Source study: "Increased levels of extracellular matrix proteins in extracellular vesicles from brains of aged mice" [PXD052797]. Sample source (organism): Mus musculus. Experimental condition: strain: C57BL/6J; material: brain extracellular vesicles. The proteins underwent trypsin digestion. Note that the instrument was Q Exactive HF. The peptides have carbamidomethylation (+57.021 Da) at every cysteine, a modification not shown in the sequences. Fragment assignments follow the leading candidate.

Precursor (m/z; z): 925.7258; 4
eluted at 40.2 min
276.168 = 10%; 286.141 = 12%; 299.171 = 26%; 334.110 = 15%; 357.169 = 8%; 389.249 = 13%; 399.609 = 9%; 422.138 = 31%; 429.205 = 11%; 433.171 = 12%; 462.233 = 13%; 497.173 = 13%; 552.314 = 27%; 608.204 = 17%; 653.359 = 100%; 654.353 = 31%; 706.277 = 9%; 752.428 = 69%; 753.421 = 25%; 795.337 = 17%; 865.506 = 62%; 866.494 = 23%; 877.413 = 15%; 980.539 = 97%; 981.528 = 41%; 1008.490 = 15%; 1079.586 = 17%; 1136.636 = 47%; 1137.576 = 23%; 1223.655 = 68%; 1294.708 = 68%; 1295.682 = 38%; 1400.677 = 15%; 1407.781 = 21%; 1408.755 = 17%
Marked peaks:
276.168 → y2 +TR
389.249 → y3 +I
552.314 → y4 +Y
653.359 → y5 +T
752.428 → y6 +V
865.506 → y7 +L
980.539 → y8 +D
1136.636 → y10 +GV
1223.655 → y11 +S
1294.708 → y12 +A
1407.781 → y13 +L
299.171 → b3 +VAQ
462.233 → b4 +Y
795.337 → b7 +M(+15.99)AD
286.141 → int(ADV)
433.171 → int(M(+15.99)ADV)
First choice: VAQYM(+15.99)ADVLEDSKDKVQENLLASGVDLVTYITR
Match confidence: 90%
Runners-up: none
Chemical formula: C161H263N41O56S; Matched intensity: 64%; Bond coverage: 14 of 32; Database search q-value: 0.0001; Source protein: V-type proton ATPase subunit C 1 (Atp6v1c1, Q9Z1G3); Residues: 72-104; Protein's organism: Mus musculus; Measured neutral mass: 3698.874 Da; Stretches of unproven order: V1-Q3, M5-D7, V8-L20, G24-V25, T32-R33